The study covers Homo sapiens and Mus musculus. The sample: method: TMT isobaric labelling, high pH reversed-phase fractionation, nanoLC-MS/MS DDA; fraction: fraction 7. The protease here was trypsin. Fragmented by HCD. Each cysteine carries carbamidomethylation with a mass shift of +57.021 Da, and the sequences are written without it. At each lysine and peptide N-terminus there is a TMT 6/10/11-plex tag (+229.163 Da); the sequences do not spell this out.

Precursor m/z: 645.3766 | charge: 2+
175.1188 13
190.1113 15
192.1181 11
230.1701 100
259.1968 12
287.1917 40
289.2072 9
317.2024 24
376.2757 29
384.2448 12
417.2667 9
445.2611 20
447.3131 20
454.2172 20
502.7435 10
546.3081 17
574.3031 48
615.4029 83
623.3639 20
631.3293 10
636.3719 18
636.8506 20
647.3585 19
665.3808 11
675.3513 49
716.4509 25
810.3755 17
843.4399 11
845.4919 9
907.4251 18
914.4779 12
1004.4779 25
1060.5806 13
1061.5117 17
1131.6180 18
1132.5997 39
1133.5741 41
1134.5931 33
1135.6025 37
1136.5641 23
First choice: SQETPAAK (prob. 0.99)
PTMs: only the fixed ones; Calculated monoisotopic mass: 1288.7393 Da; Precursor error: -0.5 ppm; Explained intensity: 51%; Order taken from the database: P5-A6
Peak assignments: 376.2757: y1, 447.3131: y2, 615.4029: y4, 716.4509: y5, 845.4919: y6, 317.2024: b1, 445.2611: b2, 574.3031: b3, 675.3513: b4, 843.4399: b6, 914.4779: b7, 289.2072: a1, 417.2667: a2, 546.3081: a3, 647.3585: a4, 636.3719: precursor-H2O++, 230.1701: tag ion
Likely also present: GPPPSYGGSSR, 2+, precursor 645.83. Ions: 175.1188: y1, 384.2448: b2, 665.3808: b5, 810.3755: y8, 907.4251: y9, 1004.4779: y10